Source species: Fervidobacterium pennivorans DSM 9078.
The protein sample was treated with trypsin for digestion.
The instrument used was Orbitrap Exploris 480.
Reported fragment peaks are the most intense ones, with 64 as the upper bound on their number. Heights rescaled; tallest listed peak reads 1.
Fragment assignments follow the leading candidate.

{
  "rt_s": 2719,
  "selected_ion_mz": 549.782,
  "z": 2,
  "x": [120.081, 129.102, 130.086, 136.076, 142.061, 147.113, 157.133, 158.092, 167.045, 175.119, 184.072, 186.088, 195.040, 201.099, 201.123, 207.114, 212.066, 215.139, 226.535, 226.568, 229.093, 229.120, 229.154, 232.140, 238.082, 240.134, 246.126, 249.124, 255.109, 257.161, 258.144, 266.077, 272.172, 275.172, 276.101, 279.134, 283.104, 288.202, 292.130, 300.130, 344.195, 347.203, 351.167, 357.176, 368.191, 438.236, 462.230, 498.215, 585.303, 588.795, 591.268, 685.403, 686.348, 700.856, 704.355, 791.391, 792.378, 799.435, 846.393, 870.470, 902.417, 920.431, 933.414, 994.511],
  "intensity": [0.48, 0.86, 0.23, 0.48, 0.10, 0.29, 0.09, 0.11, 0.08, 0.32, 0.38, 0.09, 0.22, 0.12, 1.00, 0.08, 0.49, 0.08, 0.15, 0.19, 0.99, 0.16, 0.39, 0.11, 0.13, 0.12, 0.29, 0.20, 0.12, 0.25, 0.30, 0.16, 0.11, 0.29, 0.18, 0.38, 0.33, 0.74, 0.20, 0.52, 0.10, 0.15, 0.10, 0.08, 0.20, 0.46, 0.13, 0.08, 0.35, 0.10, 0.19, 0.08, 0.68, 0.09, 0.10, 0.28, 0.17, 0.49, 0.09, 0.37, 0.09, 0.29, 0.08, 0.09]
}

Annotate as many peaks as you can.
y1 +K = 147.113; y2 +Q = 275.172; y3 +Y = 438.236; y4 +F = 585.303; y5 +T = 686.348; y6 +L = 799.435; y7 +A = 870.470; b2 +NN = 229.093; b3 +A = 300.130; y1-H2O = 129.102; y1-NH3 = 130.086; y2-H2O = 257.161; y2-NH3 = 258.144; b2-NH3 = 212.066; b3-NH3 = 283.104; a2 = 201.099; NA-CO internal = 158.092; NA internal = 186.088; LT internal = 215.139; TF internal = 249.124; YQ internal = 292.130; imm F = 120.081; imm Y = 136.076

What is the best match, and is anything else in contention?
NNALTFYQK
Chance of being right: 0.99

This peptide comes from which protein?
DUF3352 domain-containing protein (Ferpe_0978, H9UC45), residues 186 to 194.

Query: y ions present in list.
y1, y2, y3, y4, y5, y6 and y7.